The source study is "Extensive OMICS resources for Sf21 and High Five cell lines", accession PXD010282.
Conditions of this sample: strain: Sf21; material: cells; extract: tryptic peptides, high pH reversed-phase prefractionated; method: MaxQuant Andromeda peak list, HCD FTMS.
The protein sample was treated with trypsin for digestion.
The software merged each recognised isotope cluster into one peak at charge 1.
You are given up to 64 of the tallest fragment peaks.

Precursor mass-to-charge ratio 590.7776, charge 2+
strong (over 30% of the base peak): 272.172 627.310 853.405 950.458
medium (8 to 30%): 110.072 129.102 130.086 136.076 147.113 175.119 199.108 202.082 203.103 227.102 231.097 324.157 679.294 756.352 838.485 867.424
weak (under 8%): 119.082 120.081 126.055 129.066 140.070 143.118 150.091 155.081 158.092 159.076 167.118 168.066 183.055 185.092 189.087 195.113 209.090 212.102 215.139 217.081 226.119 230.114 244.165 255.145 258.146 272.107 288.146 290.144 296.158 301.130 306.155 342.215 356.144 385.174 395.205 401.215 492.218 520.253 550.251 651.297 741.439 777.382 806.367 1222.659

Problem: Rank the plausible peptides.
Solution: TEPPEPEEPR
Estimated confidence: very strong

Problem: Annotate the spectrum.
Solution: 950.458 -> y8 | 627.310 -> y5 | 853.405 -> y7 | 272.172 -> y2 | 227.102 -> internal EP | 203.103 -> a2 | 679.294 -> internal PPEPEE | 231.097 -> b2 | 175.119 -> y1 | 199.108 -> internal EP-CO | 324.157 -> internal EPP | 756.352 -> y6 | 195.113 -> internal PP | 255.145 -> y2-NH3 | 356.144 -> internal EPE | 651.297 -> b6 | 401.215 -> y3 | 550.251 -> internal PPEPE | 209.090 -> internal EP-H2O | 158.092 -> y1-NH3 | 167.118 -> internal PP-CO

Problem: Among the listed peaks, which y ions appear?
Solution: y1, y2, y3, y5, y6, y7 and y8.

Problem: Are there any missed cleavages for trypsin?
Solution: Zero missed sites.

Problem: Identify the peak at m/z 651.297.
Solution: The signal at m/z 651.297 is annotated b6: the first 6 residues (TEPPEP), charge 1+.

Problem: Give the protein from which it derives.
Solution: Proline-, glutamic acid- and leucine-rich protein 1 (LOC118275831, A0A9R0DQJ3, Spodoptera frugiperda), residues 55 to 64.